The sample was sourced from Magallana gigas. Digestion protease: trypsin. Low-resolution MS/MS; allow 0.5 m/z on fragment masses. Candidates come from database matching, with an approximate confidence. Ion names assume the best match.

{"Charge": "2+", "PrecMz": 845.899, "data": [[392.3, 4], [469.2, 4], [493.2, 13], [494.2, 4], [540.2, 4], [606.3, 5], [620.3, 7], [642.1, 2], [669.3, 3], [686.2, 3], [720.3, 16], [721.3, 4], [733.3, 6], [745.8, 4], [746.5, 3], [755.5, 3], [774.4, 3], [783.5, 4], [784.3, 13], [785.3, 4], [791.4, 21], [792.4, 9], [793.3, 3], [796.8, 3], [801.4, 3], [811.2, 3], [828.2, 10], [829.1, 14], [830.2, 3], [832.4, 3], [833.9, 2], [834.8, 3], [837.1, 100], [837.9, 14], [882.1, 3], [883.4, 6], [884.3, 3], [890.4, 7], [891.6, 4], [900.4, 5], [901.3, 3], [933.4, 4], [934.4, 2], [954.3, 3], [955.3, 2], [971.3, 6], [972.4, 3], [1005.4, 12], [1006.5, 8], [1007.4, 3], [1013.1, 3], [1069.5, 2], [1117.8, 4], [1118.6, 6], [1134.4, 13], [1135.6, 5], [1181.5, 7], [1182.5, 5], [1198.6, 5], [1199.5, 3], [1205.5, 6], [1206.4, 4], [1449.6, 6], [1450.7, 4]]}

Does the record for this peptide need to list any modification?
No.

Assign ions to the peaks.
392.3  y3
469.2  b4-NH3
493.2  y4
494.2  y4 isotope
540.2  b5-NH3
606.3  y5
669.3  b6-NH3
686.2  b6
720.3  y6
721.3  y6 isotope
784.3  b7-NH3
785.3  b7-NH3 isotope
791.4  y7
792.4  y7 isotope
801.4  b7
837.1  precursor-H2O++
883.4  b8-NH3
884.3  b8-NH3 isotope
890.4  y8
891.6  y8 isotope
900.4  b8
901.3  b8 isotope
954.3  b9-NH3
955.3  b9-NH3 isotope
971.3  b9
972.4  b9 isotope
1005.4  y9
1006.5  y9 isotope
1134.4  y10
1135.6  y10 isotope
1181.5  b11-NH3
1182.5  b11-NH3 isotope
1198.6  b11
1199.5  b11 isotope
1205.5  y11
1206.4  y11 isotope
1449.6  y13
1450.7  y13 isotope

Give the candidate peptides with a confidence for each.
QIDEAEDVANLTMNK (firm)

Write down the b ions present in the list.
b6, b7, b8, b9 and b11.

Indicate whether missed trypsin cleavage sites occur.
Zero missed sites.

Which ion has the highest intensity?
mz=837.1; ion=precursor-H2O++; description=the whole peptide after loss of water